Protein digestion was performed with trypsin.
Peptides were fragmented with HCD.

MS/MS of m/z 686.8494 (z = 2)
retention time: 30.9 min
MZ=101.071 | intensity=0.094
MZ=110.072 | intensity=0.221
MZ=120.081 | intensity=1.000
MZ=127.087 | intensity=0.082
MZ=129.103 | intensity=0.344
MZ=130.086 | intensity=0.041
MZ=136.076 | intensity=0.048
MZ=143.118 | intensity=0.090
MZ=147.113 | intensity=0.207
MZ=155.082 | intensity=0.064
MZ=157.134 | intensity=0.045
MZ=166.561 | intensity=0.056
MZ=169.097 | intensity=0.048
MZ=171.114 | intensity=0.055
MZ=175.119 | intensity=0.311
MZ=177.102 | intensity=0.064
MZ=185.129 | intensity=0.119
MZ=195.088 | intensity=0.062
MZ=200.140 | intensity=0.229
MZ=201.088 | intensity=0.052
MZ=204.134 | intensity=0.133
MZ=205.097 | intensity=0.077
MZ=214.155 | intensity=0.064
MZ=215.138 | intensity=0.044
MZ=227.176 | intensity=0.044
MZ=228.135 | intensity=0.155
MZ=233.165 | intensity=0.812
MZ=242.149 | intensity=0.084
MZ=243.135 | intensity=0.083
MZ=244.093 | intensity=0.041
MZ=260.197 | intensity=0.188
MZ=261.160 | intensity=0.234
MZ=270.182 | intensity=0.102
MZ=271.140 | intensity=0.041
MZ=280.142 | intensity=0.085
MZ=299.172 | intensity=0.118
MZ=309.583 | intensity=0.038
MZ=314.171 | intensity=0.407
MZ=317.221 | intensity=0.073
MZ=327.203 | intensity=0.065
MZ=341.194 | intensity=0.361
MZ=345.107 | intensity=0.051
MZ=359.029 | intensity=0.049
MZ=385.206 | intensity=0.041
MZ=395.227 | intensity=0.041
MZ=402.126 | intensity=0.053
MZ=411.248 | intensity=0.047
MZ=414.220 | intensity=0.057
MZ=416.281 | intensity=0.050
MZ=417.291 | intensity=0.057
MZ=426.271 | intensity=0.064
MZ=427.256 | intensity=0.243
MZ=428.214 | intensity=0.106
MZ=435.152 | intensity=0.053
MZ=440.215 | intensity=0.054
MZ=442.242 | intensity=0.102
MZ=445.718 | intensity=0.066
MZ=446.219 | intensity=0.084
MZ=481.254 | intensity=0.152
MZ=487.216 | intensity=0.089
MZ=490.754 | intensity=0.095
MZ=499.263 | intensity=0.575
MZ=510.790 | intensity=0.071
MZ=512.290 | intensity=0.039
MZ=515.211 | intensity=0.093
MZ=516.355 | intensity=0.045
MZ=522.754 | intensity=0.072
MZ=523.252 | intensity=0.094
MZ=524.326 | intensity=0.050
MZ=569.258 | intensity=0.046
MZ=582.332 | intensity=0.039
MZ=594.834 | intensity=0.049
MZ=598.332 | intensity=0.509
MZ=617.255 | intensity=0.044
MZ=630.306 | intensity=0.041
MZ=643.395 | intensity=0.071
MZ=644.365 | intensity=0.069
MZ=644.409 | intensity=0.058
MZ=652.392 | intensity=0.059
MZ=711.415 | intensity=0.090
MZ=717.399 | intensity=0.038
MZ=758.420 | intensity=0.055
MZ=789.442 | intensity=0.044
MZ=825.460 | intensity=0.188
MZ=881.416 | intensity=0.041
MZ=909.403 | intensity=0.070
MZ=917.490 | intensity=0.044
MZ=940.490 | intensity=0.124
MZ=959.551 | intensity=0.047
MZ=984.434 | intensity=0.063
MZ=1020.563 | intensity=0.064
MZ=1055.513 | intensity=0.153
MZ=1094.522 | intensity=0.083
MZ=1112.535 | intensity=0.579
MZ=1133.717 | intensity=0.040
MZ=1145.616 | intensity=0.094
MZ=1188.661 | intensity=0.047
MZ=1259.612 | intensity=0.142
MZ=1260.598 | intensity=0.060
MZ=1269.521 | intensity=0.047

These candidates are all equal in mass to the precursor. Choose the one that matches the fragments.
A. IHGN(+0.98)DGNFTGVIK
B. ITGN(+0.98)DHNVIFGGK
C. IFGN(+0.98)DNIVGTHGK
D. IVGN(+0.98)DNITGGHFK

Option C, IFGN(+0.98)DNIVGTHGK. The matched b and y ions number 5 for A, 7 for B, 14 for C and 5 for D.

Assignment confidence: high, 99%
Peak annotations: immonium H 110.072; immonium F 120.081; y1-H2O 129.103; y1-NH3 130.086; y1 147.113; internal-FG-CO 177.102; internal-HG 195.088; internal-NI-CO 200.140; y2 204.134; internal-FG 205.097; internal-NI 228.135; a2 233.165; b2 261.160; internal-IVG 270.182; internal-NIV 327.203; y3 341.194; internal-N(+0.98)DN 345.107; internal-GN(+0.98)DN 402.126; internal-FGN(+0.98)D 435.152; y4 442.242; y5-H2O 481.254; y5 499.263; y6 598.332; y12(2+) 630.306; y7 711.415; y8 825.460; y9 940.490; y10 1055.513; y11-H2O 1094.522; y11 1112.535; y12 1259.612